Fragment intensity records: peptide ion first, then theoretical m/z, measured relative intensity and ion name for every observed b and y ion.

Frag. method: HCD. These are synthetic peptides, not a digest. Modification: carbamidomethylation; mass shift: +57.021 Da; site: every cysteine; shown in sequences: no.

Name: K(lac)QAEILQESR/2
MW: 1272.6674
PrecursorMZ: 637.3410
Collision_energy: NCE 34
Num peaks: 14
175.119 10 y1
262.151 13 y2
329.182 27 b2
391.194 7 y3
400.219 13 b3
519.252 12 y4
529.262 6 b4
550.285 1 b9(2+)
632.336 23 y5
642.346 2 b5
745.420 22 y6
874.463 27 y7
945.500 100 y8
1073.559 20 y9

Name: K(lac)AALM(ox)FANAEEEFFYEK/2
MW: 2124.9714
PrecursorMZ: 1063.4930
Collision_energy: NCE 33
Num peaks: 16
147.113 14 y1
272.160 40 b2
276.155 10 y2
343.198 100 b3
439.219 19 y3
456.282 7 b4
503.755 5 b9(2+)
586.287 19 y4
733.356 14 y5
862.398 9 y6
991.441 10 y7
1120.483 8 y8
1191.520 7 y9
1305.563 10 y10
1376.600 14 y11
1523.669 12 y12

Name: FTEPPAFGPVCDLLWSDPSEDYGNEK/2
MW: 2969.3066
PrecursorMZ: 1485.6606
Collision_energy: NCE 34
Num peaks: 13
147.113 6 y1
276.155 6 y2
390.198 7 y3
447.220 22 y4
610.283 38 y5
643.309 8 b6
725.310 17 y6
790.377 11 b7
1038.438 100 y9
1153.464 13 y10
1240.496 18 y11
1297.081 19 y23(2+)
1426.576 20 y12

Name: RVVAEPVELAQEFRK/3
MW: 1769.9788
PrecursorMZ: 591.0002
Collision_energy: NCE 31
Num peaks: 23
147.113 72 y1
256.177 1 b2
326.692 20 b6(2+)
376.227 25 b7(2+)
389.714 1 y6(2+)
426.282 13 b4
440.748 4 b8(2+)
446.256 8 y7(2+)
450.282 23 y3
497.290 10 b9(2+)
555.325 94 b5
579.325 14 y4
596.838 3 b11(2+)
608.838 3 y10(2+)
652.378 14 b6
707.383 100 y5
751.446 29 b7
778.421 59 y6
880.489 52 b8
891.505 16 y7
993.573 13 b9
1020.547 17 y8
1468.779 3 b13

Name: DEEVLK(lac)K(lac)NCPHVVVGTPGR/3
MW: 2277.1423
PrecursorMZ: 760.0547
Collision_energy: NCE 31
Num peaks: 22
175.119 34 y1
232.140 8 y2
245.077 72 b2
329.193 31 y3
343.203 3 y7(2+)
374.119 100 b3
430.241 6 y4
461.267 9 y9(2+)
473.188 43 b4
487.262 39 y5
509.793 26 y10(2+)
586.331 53 y6
630.792 1 b9(2+)
685.399 35 y7
747.848 3 b11(2+)
784.468 12 y8
786.388 5 b6
921.526 7 y9
986.504 1 b7
1018.579 11 y10
1082.065 1 y18(2+)
1357.630 1 b10

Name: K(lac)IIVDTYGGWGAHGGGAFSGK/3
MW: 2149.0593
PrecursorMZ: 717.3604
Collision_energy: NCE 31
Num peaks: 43
147.113 15 y1
204.134 19 y2
291.166 34 y3
314.207 100 b2
409.201 7 y9(2+)
427.292 47 b3
438.235 11 y4
444.720 1 y10(2+)
473.230 4 y11(2+)
509.272 3 y5
510.274 1 b9(2+)
526.360 4 b4
566.270 13 y12(2+)
594.781 10 y13(2+)
603.314 1 b10(2+)
623.292 33 y14(2+)
641.387 2 b5
667.343 1 b12(2+)
680.336 35 y8
704.823 21 y15(2+)
742.435 1 b6
755.347 23 y16(2+)
764.383 1 b14(2+)
812.861 45 y17(2+)
817.395 23 y9
821.405 1 b16(2+)
862.395 43 y18(2+)
888.432 11 y10
905.498 1 b7
918.937 32 y19(2+)
945.454 38 y11
962.519 1 b8
975.479 2 y20(2+)
1002.484 1 b20(2+)
1019.541 1 b9
1131.533 11 y12
1188.554 10 y13
1205.620 1 b10
1245.576 31 y14
1408.639 6 y15
1509.687 2 y16
1624.714 2 y17
1723.782 1 y18

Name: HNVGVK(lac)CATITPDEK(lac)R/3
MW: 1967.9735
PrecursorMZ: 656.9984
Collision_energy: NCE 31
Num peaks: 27
175.119 17 y1
176.092 1 b3(2+)
252.109 15 b2
351.178 13 b3
354.195 21 b6(2+)
358.682 48 y5(2+)
375.235 17 y2
408.199 5 b4
409.206 25 y6(2+)
504.278 18 y3
507.267 35 b5
516.272 1 y8(2+)
576.795 1 b10(2+)
619.305 15 y4
631.806 4 y10(2+)
675.845 11 b12(2+)
707.383 46 b6
716.357 100 y5
731.864 1 y11(2+)
781.398 1 y12(2+)
817.405 67 y6
867.414 3 b7
897.938 1 b15(2+)
930.489 26 y7
938.451 1 b8
1031.537 21 y8
1102.574 8 y9

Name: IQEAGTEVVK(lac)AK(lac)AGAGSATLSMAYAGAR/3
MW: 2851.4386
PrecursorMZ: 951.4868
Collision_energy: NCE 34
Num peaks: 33
175.119 27 y1
242.150 35 b2
246.156 4 y2
303.178 19 y3
371.193 25 b3
374.215 26 y4
442.230 11 b4
499.251 5 b5
537.278 35 y5
564.301 3 b10(2+)
600.299 3 b6
608.315 36 y6
699.877 2 b12(2+)
729.341 14 b7
739.356 39 y7
799.425 2 b15(2+)
826.388 100 y8
828.410 34 b8
927.478 24 b9
939.472 54 y9
957.494 5 b19(2+)
1040.519 81 y10
1111.556 47 y11
1127.594 14 b10
1198.589 44 y12
1255.610 96 y13
1326.647 22 y14
1383.669 83 y15
1398.747 4 b12
1454.706 50 y16
1654.822 10 y17
1725.859 9 y18
1925.975 2 y19

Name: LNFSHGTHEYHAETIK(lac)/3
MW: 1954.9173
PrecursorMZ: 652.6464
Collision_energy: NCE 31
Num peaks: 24
110.071 46 y1(2+)
219.134 5 y1
228.134 100 b2
375.203 11 b3
447.714 6 b8(2+)
462.235 2 b4
599.294 3 b5
600.288 7 y9(2+)
656.315 2 b6
679.323 23 y11(2+)
747.852 27 y12(2+)
757.363 3 b7
762.337 10 b13(2+)
770.404 2 y6
791.368 33 y13(2+)
864.902 26 y14(2+)
869.403 4 b15(2+)
894.422 4 b8
921.924 32 y15(2+)
1062.510 21 y8
1199.569 5 y9
1300.617 2 y10
1357.638 5 y11
1581.729 1 y13

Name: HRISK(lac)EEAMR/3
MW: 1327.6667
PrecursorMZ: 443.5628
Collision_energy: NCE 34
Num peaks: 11
175.119 100 y1
247.645 20 b4(2+)
294.167 53 b2
347.703 41 b5(2+)
377.197 57 y3
412.225 26 b6(2+)
494.283 26 b4
506.239 84 y4
596.311 26 y9(2+)
635.282 47 y5
922.430 29 y7

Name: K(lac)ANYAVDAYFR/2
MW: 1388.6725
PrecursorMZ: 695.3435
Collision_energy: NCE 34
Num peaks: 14
175.119 19 y1
272.160 33 b2
322.187 7 y2
386.203 44 b3
485.251 9 y3
549.267 10 b4
556.288 56 y4
620.304 3 b5
671.315 37 y5
770.383 43 y6
841.420 75 y7
1004.484 47 y8
1118.526 100 y9
1189.564 43 y10

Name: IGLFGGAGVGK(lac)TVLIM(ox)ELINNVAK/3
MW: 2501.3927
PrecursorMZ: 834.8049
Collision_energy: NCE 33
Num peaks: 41
147.113 22 y1
171.113 18 b2
218.150 45 y2
273.156 7 y5(2+)
284.197 44 b3
317.218 17 y3
386.240 7 y7(2+)
431.261 49 y4
431.265 49 b4
488.287 5 b5
515.290 12 b11(2+)
524.279 15 y9(2+)
545.304 97 y5
545.308 97 b6
565.814 14 b12(2+)
580.821 8 y10(2+)
615.348 8 b13(2+)
616.345 26 b7
637.363 2 y11(2+)
658.388 95 y6
671.890 7 b14(2+)
673.367 11 b8
728.432 5 b15(2+)
771.472 63 y7
772.435 41 b9
801.950 2 b16(2+)
837.479 3 y14(2+)
866.471 1 b17(2+)
900.515 86 y8
1029.573 25 b11
1047.550 100 y9
1130.620 29 b12
1160.634 59 y10
1229.689 34 b13
1273.718 37 y11
1342.773 23 b14
1372.787 10 y12
1455.857 6 b15
1473.834 8 y13
1730.972 3 y15
1731.935 2 b17

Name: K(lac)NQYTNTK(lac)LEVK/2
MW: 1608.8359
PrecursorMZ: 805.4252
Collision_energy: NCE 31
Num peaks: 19
147.113 51 y1
246.181 26 y2
315.166 100 b2
375.224 25 y3
443.225 67 b3
452.261 1 y7(2+)
488.308 23 y4
606.288 16 b4
682.838 3 b10(2+)
688.424 15 y5
707.336 1 b5
789.472 10 y6
903.515 27 y7
922.427 9 b7
1004.562 58 y8
1122.543 2 b8
1167.626 44 y9
1295.684 17 y10
1409.727 9 y11